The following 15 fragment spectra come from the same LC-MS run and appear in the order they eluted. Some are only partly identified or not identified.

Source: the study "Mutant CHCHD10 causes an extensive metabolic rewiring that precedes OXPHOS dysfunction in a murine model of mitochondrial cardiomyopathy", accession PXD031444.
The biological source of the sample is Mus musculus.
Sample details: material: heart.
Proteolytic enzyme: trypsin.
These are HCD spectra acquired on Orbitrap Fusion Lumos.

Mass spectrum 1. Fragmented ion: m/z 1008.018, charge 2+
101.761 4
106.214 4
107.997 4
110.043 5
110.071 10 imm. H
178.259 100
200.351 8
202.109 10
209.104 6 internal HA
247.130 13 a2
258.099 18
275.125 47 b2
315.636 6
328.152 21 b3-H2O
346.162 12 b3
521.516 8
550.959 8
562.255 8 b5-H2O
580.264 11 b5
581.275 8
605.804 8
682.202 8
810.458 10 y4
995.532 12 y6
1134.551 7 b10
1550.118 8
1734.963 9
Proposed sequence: HHAAYVNNLNATEEK(tmtpro), probability 0.90

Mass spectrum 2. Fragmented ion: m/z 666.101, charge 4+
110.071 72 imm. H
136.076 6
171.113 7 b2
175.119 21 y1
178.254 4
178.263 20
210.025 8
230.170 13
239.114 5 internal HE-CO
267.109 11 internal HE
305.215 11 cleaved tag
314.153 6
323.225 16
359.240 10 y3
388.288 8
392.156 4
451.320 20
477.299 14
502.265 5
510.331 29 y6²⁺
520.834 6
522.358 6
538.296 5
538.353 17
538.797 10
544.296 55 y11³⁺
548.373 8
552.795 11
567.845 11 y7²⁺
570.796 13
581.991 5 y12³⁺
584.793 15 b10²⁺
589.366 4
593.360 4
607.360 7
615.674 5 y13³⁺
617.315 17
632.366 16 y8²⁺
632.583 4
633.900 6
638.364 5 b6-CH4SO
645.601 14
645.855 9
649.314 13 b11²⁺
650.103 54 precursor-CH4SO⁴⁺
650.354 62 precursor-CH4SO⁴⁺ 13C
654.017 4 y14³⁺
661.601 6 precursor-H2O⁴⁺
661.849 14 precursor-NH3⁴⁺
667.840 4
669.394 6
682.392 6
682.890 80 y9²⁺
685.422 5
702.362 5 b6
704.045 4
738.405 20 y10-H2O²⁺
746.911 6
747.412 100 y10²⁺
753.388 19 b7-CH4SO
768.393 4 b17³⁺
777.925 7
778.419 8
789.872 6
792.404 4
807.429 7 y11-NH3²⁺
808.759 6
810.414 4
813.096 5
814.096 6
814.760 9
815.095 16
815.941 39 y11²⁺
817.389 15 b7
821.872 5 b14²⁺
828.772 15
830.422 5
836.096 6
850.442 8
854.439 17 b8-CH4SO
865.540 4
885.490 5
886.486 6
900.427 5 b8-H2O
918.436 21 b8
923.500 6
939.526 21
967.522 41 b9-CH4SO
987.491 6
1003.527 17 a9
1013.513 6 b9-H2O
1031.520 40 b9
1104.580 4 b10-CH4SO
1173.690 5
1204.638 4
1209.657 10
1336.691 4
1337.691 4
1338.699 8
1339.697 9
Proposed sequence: LGLM(ox)RDDTLHETEDVK(tmtpro)EAIR, probability 0.99

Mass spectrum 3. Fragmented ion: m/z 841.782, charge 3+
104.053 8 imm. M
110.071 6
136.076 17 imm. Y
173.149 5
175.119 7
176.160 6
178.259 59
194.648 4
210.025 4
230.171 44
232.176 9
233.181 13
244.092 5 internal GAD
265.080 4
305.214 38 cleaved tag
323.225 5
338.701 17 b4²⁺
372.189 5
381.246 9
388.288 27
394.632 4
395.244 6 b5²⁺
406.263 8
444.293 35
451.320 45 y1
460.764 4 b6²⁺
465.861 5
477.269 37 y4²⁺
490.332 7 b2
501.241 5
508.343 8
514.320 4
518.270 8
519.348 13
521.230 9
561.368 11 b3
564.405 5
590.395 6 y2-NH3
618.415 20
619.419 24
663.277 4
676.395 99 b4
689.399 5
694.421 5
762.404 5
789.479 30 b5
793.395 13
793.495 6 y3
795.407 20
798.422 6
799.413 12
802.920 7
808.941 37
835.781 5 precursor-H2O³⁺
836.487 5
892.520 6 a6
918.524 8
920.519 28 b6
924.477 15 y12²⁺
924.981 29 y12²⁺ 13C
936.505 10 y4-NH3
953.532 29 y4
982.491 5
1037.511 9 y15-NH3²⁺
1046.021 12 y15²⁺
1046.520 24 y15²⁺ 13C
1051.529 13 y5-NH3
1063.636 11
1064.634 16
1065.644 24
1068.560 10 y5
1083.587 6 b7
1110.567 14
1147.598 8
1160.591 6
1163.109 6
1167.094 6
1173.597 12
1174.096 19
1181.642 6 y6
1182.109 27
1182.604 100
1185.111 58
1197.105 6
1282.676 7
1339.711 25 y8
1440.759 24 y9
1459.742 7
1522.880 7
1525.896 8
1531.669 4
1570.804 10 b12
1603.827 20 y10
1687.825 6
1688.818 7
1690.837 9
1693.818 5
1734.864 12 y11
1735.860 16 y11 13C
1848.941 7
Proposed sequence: (tmtpro)-KGADIMYTGTLDC(cam)WRK(tmtpro), probability 0.85 / K(tmtpro)GADIMYTGTLDC(cam)WRK(tmtpro), probability 0.15
The peaks do not settle the modification site.

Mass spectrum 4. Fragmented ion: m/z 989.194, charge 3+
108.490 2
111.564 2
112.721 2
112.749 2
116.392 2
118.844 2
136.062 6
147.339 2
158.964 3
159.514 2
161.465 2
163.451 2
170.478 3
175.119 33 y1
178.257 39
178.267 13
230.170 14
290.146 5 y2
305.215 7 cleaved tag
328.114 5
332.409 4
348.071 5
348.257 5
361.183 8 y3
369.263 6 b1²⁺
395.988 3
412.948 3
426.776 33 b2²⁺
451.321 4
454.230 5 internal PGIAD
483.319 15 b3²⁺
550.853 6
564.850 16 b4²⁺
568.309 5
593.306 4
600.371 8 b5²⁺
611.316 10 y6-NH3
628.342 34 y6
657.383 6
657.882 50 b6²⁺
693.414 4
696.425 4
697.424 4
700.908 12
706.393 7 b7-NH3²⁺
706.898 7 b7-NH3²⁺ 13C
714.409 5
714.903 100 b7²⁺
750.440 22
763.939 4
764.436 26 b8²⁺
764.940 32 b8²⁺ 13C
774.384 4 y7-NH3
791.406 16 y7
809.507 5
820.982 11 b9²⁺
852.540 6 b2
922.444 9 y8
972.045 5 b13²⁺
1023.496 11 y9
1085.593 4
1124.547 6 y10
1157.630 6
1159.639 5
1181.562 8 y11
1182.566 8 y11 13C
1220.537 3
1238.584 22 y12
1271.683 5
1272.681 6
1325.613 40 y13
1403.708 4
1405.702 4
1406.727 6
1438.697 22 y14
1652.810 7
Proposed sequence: (tmtpro)-K(tmtpro)DLYAN(deam)NVLSGGTTMYPGIADR, probability 0.70 / (tmtpro)-K(tmtpro)DLYANN(deam)VLSGGTTMYPGIADR, probability 0.30
The peaks do not settle the modification site.

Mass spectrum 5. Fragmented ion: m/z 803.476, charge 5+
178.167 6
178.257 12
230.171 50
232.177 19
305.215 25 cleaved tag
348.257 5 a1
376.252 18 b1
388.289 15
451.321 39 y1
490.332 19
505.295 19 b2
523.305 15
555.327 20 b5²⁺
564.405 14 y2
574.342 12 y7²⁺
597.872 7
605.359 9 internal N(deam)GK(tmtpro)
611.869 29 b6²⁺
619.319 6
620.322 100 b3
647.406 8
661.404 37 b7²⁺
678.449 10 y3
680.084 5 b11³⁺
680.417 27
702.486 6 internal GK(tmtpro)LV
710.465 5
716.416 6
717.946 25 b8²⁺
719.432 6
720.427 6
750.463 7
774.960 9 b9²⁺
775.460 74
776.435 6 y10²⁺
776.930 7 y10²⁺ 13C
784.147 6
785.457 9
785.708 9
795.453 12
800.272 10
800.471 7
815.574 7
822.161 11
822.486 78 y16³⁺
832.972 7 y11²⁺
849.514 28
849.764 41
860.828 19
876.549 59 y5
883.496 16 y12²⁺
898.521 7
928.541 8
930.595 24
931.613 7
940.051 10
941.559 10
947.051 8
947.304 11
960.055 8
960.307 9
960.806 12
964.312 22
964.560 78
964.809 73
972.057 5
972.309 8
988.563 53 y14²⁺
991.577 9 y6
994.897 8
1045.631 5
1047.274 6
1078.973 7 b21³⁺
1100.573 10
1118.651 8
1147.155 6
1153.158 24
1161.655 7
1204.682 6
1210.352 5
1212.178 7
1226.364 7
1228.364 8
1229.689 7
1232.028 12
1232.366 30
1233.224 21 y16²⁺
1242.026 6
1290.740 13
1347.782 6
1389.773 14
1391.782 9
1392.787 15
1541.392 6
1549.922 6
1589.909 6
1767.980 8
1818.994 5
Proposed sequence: (tmtpro)-AEN(deam)GK(tmtpro)LVINGK(tmtpro)PITIFQERDPTNIK(tmtpro), probability 0.99

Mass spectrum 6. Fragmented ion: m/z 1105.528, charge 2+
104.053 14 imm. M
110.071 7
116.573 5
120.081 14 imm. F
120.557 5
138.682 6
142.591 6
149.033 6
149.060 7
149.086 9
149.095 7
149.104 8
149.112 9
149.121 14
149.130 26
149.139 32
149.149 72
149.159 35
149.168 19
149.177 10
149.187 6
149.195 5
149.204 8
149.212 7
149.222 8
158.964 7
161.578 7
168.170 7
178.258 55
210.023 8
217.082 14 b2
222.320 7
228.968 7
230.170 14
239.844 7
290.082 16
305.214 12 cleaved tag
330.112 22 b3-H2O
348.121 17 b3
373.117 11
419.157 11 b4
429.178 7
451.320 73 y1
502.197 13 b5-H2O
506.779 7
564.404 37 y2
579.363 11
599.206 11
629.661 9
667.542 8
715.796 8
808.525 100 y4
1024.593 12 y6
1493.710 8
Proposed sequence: DTMATFEC(cam)ETSEPFIK(tmtpro), probability 0.85 / something else, probability 0.15

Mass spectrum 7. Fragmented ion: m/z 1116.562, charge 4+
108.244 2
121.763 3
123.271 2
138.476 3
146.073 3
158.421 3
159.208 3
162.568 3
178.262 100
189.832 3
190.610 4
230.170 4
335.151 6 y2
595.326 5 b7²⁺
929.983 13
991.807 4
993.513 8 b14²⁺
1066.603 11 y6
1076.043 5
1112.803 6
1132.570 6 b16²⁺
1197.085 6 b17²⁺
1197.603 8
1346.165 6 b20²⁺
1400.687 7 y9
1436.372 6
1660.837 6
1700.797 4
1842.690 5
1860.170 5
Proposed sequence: (tmtpro)-TNNWVNRPPTLMEQYN(deam)EINAISTAC(cam)SSGLK(tmtpro)EC(cam)R, probability 0.45 / (tmtpro)-TNNWVN(deam)RPPTLMEQYNEINAISTAC(cam)SSGLK(tmtpro)EC(cam)R, probability 0.10 / (tmtpro)-TN(deam)NWVNRPPTLMEQYNEINAISTAC(cam)SSGLK(tmtpro)EC(cam)R, probability 0.05 / (tmtpro)-TNN(deam)WVNRPPTLMEQYNEINAISTAC(cam)SSGLK(tmtpro)EC(cam)R, probability 0.05 / something else, probability 0.35
The peaks do not settle the modification site.

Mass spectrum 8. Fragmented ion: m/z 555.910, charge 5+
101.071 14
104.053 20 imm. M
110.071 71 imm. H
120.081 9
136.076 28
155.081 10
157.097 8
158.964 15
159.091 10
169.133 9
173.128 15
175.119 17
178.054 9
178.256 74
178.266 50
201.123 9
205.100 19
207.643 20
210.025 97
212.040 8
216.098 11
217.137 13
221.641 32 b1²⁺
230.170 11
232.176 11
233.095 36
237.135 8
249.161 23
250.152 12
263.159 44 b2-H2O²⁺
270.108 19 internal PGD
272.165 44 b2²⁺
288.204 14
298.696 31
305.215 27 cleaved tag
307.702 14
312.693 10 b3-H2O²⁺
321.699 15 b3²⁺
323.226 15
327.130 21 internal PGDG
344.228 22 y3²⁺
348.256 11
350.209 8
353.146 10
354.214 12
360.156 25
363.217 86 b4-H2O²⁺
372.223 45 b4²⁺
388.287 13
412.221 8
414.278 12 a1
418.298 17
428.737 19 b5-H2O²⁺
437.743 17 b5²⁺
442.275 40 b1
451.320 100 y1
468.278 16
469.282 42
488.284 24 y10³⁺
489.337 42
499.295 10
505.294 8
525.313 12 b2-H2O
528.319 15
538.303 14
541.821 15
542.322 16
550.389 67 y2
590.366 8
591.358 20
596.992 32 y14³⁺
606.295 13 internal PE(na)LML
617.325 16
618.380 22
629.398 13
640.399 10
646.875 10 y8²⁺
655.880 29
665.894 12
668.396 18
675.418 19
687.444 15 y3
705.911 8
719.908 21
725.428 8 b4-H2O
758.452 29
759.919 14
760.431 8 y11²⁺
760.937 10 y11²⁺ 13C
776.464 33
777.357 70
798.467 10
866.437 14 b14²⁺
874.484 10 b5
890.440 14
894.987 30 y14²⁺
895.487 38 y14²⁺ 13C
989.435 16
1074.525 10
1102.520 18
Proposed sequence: (tmtpro)-HTVTMIPGDGIGPELMLHVK(tmtpro) with a sodium ion in place of a proton (+21.982 Da) (unlocalised), probability 0.90

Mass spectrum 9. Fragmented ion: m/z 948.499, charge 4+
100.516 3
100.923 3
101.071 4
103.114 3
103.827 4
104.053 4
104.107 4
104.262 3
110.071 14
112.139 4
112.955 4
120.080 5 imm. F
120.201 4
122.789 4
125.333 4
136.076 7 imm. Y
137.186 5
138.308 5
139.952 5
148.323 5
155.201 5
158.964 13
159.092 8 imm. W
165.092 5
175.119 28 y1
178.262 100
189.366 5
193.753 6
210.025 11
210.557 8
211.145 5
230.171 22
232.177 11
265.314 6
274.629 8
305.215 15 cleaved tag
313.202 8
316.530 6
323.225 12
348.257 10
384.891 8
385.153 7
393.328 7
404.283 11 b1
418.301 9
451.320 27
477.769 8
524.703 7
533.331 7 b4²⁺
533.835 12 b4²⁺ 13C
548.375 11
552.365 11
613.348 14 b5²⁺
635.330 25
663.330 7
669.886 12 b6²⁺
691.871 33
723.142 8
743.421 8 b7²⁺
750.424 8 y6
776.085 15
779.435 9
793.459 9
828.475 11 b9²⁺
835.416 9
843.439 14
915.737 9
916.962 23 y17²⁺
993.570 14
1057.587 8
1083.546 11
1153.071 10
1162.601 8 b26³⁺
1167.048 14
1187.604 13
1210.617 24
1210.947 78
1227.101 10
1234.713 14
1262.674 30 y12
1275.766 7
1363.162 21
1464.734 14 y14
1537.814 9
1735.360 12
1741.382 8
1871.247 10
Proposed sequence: (tmtpro)-VNK(tmtpro)DC(cam)IFVAWDRPDSDGGSPITGYLIER picked at isotope +2, probability 0.90

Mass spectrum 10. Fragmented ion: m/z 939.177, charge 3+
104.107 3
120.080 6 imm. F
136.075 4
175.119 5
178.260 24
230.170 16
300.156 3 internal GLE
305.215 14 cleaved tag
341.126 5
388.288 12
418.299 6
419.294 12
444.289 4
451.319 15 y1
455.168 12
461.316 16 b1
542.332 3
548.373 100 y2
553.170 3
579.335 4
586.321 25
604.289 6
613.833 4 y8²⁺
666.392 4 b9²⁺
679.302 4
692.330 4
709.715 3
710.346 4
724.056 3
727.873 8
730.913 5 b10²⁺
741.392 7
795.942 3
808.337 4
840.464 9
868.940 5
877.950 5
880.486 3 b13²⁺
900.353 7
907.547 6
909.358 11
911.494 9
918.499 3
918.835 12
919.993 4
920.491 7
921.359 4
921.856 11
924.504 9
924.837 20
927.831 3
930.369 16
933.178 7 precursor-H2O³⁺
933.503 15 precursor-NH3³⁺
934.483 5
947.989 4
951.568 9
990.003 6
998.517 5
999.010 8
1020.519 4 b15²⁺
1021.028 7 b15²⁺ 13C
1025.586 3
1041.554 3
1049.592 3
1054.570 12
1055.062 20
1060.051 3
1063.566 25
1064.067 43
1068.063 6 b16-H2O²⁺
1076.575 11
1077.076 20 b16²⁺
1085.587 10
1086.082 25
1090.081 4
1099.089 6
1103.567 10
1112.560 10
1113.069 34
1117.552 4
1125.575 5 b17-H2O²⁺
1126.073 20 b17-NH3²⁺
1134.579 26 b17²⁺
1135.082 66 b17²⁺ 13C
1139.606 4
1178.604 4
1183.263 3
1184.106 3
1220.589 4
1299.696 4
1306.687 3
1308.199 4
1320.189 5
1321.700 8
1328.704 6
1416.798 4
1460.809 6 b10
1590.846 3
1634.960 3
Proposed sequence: (tmtpro)-RPFTQNLGLEELGIELDPK(tmtpro) with a calcium ion in place of two protons (+37.947 Da) (unlocalised), probability 0.90

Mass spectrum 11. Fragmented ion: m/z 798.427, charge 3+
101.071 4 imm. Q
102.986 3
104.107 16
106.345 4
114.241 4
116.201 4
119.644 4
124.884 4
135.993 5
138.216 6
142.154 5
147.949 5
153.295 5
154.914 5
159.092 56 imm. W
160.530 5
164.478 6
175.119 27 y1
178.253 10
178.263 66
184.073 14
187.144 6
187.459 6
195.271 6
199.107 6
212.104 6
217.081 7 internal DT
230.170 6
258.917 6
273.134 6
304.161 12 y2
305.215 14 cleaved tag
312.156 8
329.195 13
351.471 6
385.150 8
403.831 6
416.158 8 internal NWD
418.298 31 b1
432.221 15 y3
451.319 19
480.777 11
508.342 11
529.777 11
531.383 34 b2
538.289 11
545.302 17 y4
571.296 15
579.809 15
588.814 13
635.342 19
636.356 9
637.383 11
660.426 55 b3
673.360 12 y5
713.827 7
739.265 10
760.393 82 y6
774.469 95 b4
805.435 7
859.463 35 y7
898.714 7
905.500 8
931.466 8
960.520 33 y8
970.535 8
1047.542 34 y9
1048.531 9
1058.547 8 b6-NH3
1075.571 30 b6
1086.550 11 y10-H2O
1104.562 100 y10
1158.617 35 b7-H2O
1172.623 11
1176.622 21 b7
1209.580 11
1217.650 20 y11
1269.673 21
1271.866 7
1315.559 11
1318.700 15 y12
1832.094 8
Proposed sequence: (tmtpro)-LLENWDTLGSTVSQLQER, probability 0.99

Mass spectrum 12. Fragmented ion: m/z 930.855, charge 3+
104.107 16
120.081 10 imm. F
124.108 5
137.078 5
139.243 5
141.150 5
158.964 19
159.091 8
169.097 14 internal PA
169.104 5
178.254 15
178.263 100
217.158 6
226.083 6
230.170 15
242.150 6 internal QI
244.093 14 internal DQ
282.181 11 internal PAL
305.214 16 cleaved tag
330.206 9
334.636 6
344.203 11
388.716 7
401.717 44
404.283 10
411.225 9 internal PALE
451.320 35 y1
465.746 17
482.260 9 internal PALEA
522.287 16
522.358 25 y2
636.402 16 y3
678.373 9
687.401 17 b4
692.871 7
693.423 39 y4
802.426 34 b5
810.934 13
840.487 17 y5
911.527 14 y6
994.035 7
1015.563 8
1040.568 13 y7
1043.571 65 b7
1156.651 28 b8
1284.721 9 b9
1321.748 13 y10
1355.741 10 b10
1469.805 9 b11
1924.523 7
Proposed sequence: (tmtpro)-GT(-h2o)LEDQIIQANPALEAFGNAK(tmtpro), probability 0.50 / (tmtpro)-GTLE(-h2o)DQIIQANPALEAFGNAK(tmtpro), probability 0.35 / something else, probability 0.15
The peaks do not settle the modification site.

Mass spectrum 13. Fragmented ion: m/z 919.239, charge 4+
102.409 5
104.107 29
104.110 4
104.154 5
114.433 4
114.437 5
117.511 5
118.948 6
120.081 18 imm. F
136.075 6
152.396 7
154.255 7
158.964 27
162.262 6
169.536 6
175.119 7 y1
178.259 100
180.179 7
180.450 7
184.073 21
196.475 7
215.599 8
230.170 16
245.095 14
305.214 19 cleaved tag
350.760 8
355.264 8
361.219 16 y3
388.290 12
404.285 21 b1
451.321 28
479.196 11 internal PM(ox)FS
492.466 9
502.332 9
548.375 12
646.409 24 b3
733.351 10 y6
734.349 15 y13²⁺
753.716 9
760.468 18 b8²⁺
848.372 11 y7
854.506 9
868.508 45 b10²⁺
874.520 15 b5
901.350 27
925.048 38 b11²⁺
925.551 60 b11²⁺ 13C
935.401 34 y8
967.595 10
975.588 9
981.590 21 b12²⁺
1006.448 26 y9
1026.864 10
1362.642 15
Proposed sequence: (tmtpro)-VLELDNVK(tmtpro)SEIIPM(ox)FSNLASDEQDSVR picked at isotope +1, probability 0.85 / (tmtpro)-VLELDNVK(tmtpro)SEIIP(ox)MFSNLASDEQDSVR picked at isotope +1, probability 0.05 / (tmtpro)-VLELDNVK(tmtpro)SEIIPM(ox)FSN(deam)LASDEQDSVR, probability 0.05

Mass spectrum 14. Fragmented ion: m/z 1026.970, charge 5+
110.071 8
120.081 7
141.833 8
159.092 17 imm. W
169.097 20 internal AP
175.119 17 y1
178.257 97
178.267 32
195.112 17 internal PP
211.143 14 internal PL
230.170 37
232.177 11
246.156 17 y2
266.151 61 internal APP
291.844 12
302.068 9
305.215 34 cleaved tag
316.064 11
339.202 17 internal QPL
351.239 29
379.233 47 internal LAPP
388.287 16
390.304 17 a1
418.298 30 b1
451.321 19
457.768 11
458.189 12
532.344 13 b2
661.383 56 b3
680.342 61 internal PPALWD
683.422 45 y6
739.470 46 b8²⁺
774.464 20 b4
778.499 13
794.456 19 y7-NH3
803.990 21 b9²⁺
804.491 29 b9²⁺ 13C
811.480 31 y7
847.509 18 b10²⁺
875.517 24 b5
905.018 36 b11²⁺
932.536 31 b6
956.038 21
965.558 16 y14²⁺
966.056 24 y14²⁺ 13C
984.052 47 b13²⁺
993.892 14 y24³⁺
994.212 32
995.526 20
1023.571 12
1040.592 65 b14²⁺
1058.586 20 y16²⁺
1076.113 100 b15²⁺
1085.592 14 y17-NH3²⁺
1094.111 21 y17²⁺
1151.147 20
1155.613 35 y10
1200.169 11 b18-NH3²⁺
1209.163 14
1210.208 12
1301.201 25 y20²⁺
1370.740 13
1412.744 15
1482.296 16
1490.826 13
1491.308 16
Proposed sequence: (tmtpro)-INELTGIK(tmtpro)ESDTGLAPPALWDLAADK(tmtpro)QTLQSEQPLQVAR picked at isotope +1, probability 0.70 / something else, probability 0.30

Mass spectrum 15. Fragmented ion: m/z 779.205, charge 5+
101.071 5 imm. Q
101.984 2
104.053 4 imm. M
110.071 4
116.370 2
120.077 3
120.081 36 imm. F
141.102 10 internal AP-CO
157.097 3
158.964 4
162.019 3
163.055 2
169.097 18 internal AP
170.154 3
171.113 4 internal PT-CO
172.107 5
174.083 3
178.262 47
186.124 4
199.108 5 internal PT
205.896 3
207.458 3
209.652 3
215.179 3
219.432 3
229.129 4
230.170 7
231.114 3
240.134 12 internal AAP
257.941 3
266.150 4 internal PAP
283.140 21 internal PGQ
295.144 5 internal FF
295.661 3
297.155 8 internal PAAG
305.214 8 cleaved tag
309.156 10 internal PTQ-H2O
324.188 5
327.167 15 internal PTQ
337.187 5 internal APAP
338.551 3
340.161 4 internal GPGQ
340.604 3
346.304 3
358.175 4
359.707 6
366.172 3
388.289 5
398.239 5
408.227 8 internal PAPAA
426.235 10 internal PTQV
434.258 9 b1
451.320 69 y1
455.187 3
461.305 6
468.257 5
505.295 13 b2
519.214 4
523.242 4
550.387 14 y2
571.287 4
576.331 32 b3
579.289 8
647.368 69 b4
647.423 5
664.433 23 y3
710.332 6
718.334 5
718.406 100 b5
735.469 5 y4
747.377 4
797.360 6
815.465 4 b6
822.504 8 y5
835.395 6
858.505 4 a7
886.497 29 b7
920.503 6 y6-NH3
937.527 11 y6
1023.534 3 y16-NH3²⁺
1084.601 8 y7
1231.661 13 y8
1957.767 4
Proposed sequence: (tmtpro)-EAAAAPAPAAGPGQMSFTFASPTQVFFDSANVK(tmtpro), probability 0.90